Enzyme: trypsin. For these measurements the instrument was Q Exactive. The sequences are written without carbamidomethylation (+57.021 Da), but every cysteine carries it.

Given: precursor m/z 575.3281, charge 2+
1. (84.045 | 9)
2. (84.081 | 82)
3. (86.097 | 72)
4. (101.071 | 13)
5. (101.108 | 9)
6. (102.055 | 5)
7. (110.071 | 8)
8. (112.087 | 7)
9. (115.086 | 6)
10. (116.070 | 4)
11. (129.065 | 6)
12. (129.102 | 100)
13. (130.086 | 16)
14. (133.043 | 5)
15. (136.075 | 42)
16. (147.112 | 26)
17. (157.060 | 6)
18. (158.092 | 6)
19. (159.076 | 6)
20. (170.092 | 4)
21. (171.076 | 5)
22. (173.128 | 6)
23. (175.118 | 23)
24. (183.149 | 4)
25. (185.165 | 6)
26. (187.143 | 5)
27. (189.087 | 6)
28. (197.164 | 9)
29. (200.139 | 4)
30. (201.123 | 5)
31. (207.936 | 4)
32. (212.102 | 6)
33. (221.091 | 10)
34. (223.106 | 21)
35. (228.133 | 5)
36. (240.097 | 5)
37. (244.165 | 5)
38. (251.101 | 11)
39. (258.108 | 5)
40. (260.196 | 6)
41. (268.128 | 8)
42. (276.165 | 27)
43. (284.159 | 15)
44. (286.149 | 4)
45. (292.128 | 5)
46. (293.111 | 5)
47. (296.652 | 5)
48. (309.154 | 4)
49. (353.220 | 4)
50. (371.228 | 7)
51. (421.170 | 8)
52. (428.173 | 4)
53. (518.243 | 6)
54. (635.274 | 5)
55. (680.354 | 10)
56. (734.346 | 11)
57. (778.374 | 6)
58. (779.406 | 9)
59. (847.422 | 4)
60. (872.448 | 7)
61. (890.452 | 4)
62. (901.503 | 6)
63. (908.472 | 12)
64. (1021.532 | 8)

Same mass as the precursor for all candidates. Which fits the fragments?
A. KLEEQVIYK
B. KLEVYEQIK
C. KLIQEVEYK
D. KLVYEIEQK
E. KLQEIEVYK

B fits best. b and y ions that find a matching peak: 3 for A, 6 for B, 2 for C, 2 for D and 2 for E.

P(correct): 0.99
Fragment annotation:
147.112,y(1)
260.196,y(2)
680.354,y(5)
908.472,y(7)
371.228,b(3)
890.452,b(7)
129.102,y(1)-H2O
130.086,y(1)-NH3
353.220,b(3)-H2O
872.448,b(7)-H2O
101.108,a(1)
421.170,internal YEQ
84.045,immonium E-H2O
84.081,immonium K-NH3
86.097,immonium L/I
101.071,immonium Q
102.055,immonium E
136.075,immonium Y